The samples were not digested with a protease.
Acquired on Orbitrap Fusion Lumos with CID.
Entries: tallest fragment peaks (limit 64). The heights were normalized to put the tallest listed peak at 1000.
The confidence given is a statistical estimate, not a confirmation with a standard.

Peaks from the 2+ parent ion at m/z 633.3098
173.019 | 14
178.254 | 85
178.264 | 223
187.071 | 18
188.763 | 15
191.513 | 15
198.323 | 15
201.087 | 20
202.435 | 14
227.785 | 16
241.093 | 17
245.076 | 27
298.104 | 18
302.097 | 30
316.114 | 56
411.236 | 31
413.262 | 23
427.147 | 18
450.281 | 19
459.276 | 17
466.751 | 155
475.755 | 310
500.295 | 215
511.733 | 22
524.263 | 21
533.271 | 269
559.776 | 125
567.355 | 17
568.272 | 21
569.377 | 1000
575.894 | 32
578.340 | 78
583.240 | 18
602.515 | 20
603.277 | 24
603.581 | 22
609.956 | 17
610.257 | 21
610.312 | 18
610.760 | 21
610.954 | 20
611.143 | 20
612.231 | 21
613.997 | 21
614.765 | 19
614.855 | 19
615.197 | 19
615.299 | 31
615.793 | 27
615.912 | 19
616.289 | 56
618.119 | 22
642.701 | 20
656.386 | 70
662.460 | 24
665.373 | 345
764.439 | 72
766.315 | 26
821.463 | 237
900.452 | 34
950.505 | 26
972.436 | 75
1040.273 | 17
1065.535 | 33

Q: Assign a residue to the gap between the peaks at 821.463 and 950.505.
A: The match is glutamate (E): gap 129.042, residue mass 129.043.

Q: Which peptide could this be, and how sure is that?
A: AEDEGVSQRKF [99%]

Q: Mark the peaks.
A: 665.37 [y5], 475.76 [y8^2+], 533.27 [y9^2+], 821.46 [y7], 500.30 [internal-SQRK], 466.75 [y8-H2O^2+], 578.34 [y4], 972.44 [b9], 764.44 [y6], 316.11 [b3], 1065.54 [y9], 411.24 [y7^2+], 302.10 [internal-DEG], 245.08 [internal-ED], 950.51 [y8], 413.26 [internal-QRK], 524.26 [y9-H2O^2+], 201.09 [b2], 450.28 [y3], 298.10 [b3-H2O], 583.24 [b6-H2O], 427.15 [b4-H2O], 187.07 [internal-EG]

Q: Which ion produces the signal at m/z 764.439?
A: The ion y6 gives the peak at m/z 764.439; it corresponds to the last 6 residues (VSQRKF), charge 1+.

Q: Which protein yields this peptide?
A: Chloride intracellular channel protein 1 (CLIC1, O00299), residues 157 to 167.

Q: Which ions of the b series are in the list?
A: b2, b3 and b9.

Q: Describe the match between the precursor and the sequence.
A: The computed m/z is 633.3097; the error is therefore +0.2 ppm.